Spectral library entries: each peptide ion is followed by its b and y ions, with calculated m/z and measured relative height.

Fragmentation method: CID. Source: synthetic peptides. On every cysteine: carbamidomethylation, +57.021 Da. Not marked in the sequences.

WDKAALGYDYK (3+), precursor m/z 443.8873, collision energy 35
pico 147.113 intens. 1 y1
pico 213.105 intens. 1 y3++
pico 251.126 intens. 1 b4++
pico 286.645 intens. 3 b5++
pico 294.637 intens. 6 y4++
pico 302.114 intens. 3 b2
pico 310.176 intens. 100 y2
pico 323.148 intens. 19 y5++
pico 343.187 intens. 27 b6++
pico 371.698 intens. 7 b7++
pico 379.690 intens. 19 y6++
pico 415.208 intens. 1 y7++
pico 425.203 intens. 14 y3
pico 430.208 intens. 2 b3
pico 450.727 intens. 1 y8++
pico 453.229 intens. 1 b8++
pico 501.246 intens. 2 b4
pico 510.743 intens. 44 b9++
pico 514.774 intens. 8 y9++
pico 572.283 intens. 46 b5
pico 572.288 intens. 46 y10++
pico 588.266 intens. 17 y4
pico 592.275 intens. 2 b10++
pico 645.288 intens. 69 y5
pico 685.367 intens. 12 b6
pico 742.388 intens. 3 b7
pico 758.372 intens. 5 y6
pico 829.409 intens. 1 y7
pico 900.446 intens. 1 y8
pico 905.452 intens. 1 b8
pico 1020.479 intens. 1 b9

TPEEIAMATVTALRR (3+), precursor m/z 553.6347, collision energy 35
pico 166.114 intens. 1 y2++
pico 175.119 intens. 2 y1
pico 199.108 intens. 5 b2
pico 222.656 intens. 1 y3++
pico 258.174 intens. 1 y4++
pico 308.698 intens. 1 y5++
pico 328.150 intens. 3 b3
pico 331.220 intens. 1 y2
pico 358.232 intens. 1 y6++
pico 408.756 intens. 2 y7++
pico 444.275 intens. 9 y8++
pico 444.304 intens. 9 y3
pico 457.193 intens. 6 b4
pico 509.795 intens. 22 y9++
pico 515.341 intens. 2 y4
pico 545.313 intens. 14 y10++
pico 570.277 intens. 2 b5
pico 601.856 intens. 44 y11++
pico 616.389 intens. 1 y5
pico 641.314 intens. 1 b6
pico 666.377 intens. 69 y12++
pico 715.457 intens. 1 y6
pico 730.898 intens. 100 y13++
pico 742.893 intens. 1 b14++
pico 772.355 intens. 1 b7
pico 779.424 intens. 19 y14++
pico 816.505 intens. 1 y7
pico 843.392 intens. 1 b8
pico 887.542 intens. 1 y8
pico 944.439 intens. 1 b9
pico 1328.677 intens. 1 b13

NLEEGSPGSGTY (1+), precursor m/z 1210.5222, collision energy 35
pico 340.150 intens. 1 y3
pico 357.177 intens. 1 b3
pico 427.182 intens. 1 y4
pico 484.204 intens. 1 y5
pico 486.219 intens. 1 b4
pico 543.241 intens. 1 b5
pico 581.257 intens. 100 y6
pico 630.273 intens. 3 b6
pico 668.289 intens. 7 y7
pico 725.310 intens. 7 y8
pico 727.326 intens. 1 b7
pico 784.347 intens. 2 b8
pico 854.353 intens. 10 y9
pico 871.379 intens. 7 b9
pico 928.401 intens. 3 b10
pico 983.395 intens. 7 y10
pico 1029.448 intens. 16 b11
pico 1096.479 intens. 2 y11